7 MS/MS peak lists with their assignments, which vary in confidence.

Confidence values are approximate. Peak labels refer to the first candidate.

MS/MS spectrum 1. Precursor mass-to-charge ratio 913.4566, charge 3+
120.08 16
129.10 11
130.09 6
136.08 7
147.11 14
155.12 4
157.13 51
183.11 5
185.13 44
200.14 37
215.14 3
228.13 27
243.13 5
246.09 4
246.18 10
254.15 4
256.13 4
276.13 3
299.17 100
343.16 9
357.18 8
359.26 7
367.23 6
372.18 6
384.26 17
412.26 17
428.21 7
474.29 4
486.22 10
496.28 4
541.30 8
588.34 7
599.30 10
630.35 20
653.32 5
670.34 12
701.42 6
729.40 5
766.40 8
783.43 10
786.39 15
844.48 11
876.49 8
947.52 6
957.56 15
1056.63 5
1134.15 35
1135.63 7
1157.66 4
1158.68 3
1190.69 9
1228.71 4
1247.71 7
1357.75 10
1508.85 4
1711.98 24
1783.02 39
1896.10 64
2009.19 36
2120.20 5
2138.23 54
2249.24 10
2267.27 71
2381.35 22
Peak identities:
- y1 +K, 147.11
- y6, 630.35
- y8 +FV, 876.49
- y9 +A, 947.52
- y1-H2O, 129.10
- y1-NH3, 130.09
- imm. F, 120.08
Proposed peptides:
* EKAPELTLDGEFQFDAAFVPSVAEK, low, 60%
Measured neutral mass: 2737.348 Da

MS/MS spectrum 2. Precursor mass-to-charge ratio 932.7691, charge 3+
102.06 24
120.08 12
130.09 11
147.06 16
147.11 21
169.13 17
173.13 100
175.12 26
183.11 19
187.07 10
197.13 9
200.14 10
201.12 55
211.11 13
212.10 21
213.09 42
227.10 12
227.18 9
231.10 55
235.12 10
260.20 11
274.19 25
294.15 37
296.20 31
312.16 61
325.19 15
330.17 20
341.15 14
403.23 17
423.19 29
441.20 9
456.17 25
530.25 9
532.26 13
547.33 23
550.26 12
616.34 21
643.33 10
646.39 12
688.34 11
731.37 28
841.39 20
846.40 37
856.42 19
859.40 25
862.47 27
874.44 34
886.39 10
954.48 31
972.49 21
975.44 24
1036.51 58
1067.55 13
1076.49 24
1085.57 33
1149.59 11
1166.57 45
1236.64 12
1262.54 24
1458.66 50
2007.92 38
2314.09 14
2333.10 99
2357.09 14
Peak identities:
- y1 +K, 147.11
- y2 +L, 260.20
- y4 +C[+71.0371]L, 547.33
- y5 +V, 646.39
- y7 +TD, 862.47
- y8 +C[+71.0371], 1036.51
- y9 +L, 1149.59
- y10 +S, 1236.64
- b2 +[-17.0265]-QV, 211.11
- b3 +T, 312.16
- b4 +E, 441.20
- y1-NH3, 130.09
- b3-H2O, 294.15
- b4-H2O, 423.19
- a2, 183.11
- VTE internal, 330.17
- PEN internal, 341.15
- PEND internal, 456.17
- imm. E, 102.06
- imm. F, 120.08
Proposed peptides:
* [-17.0265]-QVTEPENDTFTVDTSLC[+71.0371]TDVC[+71.0371]LLK, fairly high, 90%
Measured neutral mass: 2795.285 Da

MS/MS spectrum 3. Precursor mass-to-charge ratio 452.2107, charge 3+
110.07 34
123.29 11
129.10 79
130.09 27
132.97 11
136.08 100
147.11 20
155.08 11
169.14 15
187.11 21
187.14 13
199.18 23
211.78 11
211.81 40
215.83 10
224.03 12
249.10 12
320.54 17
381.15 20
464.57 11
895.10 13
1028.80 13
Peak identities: no assignments
Proposed peptides: not identified
Measured neutral mass: 1353.610 Da

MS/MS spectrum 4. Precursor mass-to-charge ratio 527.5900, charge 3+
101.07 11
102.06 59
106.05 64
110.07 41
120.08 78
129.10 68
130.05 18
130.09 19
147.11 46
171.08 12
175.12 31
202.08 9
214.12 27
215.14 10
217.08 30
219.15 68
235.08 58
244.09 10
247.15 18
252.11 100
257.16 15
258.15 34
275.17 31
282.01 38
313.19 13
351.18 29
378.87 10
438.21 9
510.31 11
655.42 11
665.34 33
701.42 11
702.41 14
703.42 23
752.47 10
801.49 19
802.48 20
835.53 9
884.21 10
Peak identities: no assignments
Proposed peptides: no reliable match
Measured neutral mass: 1579.748 Da

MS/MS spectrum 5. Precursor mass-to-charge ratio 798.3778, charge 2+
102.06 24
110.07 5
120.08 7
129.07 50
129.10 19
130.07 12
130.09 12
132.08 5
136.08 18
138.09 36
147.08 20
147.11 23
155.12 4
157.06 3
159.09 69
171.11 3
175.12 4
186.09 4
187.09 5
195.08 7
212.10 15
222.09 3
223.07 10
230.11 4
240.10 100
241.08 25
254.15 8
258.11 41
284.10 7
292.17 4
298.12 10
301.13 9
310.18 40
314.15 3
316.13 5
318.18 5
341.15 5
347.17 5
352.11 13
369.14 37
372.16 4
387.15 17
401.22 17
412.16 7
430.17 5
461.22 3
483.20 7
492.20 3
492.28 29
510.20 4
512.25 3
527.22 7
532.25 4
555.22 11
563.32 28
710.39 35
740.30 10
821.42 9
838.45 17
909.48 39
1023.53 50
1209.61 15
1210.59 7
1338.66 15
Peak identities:
- y1 +K, 147.11
- y10, 1209.61
- y11 +E, 1338.66
- b2 +EQ, 258.11
- b3 +E, 387.15
- y1-H2O, 129.10
- y1-NH3, 130.09
- b2-H2O, 240.10
- b2-NH3, 241.08
- b3-H2O, 369.14
- a1, 102.06
- a2, 230.11
- imm. F, 120.08
Proposed peptides:
* EQEMGEKFREANK, low, 45%
Measured neutral mass: 1594.741 Da

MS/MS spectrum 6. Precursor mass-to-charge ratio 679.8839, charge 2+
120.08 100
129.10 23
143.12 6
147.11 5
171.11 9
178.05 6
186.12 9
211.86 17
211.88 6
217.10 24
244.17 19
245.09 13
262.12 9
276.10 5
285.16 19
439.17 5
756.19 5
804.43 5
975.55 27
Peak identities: no assignments
Proposed peptides: no reliable match
Measured neutral mass: 1357.753 Da

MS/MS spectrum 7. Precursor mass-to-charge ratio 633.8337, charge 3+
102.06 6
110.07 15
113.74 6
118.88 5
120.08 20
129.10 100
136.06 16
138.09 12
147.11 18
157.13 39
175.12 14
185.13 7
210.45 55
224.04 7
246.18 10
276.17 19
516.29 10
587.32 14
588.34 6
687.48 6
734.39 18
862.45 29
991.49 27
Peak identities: no assignments
Proposed peptides: unknown
Measured neutral mass: 1898.479 Da

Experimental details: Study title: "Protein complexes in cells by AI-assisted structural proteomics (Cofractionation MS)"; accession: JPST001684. In terms of species, the sample is from Bacillus subtilis subsp. subtilis str. 168. Cleaved with trypsin. These spectra were measured on Q Exactive.